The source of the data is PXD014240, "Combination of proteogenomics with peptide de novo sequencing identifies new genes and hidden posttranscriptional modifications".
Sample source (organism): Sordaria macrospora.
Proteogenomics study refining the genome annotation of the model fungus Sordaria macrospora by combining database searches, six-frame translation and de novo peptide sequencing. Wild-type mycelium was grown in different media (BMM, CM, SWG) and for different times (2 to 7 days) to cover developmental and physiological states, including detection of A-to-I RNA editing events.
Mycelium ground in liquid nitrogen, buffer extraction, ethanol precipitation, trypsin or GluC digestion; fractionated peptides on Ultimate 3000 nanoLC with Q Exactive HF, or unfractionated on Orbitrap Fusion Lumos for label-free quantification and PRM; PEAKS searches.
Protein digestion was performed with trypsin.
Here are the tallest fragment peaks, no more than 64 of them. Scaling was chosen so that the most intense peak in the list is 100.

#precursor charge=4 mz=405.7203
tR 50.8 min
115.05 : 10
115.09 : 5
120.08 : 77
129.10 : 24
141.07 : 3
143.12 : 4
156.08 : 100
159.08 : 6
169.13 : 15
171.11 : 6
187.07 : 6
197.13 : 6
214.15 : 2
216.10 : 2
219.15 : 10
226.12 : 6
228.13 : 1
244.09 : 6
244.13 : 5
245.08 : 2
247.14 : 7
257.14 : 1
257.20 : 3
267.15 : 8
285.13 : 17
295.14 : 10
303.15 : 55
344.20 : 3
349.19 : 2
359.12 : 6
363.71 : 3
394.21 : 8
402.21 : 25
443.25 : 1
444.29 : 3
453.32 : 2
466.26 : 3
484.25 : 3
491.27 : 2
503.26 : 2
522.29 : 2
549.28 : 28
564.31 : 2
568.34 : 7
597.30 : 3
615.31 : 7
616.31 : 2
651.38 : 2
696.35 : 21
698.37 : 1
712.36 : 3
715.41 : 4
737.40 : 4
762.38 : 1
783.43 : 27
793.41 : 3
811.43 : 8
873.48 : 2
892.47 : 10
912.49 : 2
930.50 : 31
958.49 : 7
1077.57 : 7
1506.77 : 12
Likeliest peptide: LGGEDKKPVFFVFH (prob. 0.99)
Mods: none | Formula: C79H114N18O19 | Calculated mass: 1618.8508 Da | Mass error: +0.8 ppm | Share of listed intensity explained: 71% | Backbone bonds with an ion: 9 of 13 | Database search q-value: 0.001 | Source protein: Fructose-bisphosphate aldolase (SMACR_08213, A0A8S8ZDL3) | Protein positions: 255-268 | Species: Sordaria macrospora | Peptide ends: one end was not made by the enzyme | Order not fixed by the main ion series: E4-K7, P8-V9
Ions assigned:
156.08 → y1
120.08 → immonium F
303.15 → y2
549.28 → y4
402.21 → y3
696.35 → y5
285.13 → y2-H2O
169.13 → internal PV-CO
1506.77 → y13
219.15 → internal VF-CO
892.47 → y7
295.14 → internal FF
267.15 → internal FF-CO
394.21 → internal VFF
247.14 → internal VF
187.07 → internal GE
359.12 → internal GGED
197.13 → internal PV
171.11 → b2
244.09 → internal GGE
159.08 → internal GE-CO
244.13 → internal DK
737.40 → internal PVFFVF
143.12 → a2
344.20 → internal PVF
257.20 → internal KK
453.32 → internal KKPV
245.08 → internal ED
491.27 → internal PVFF
228.13 → b3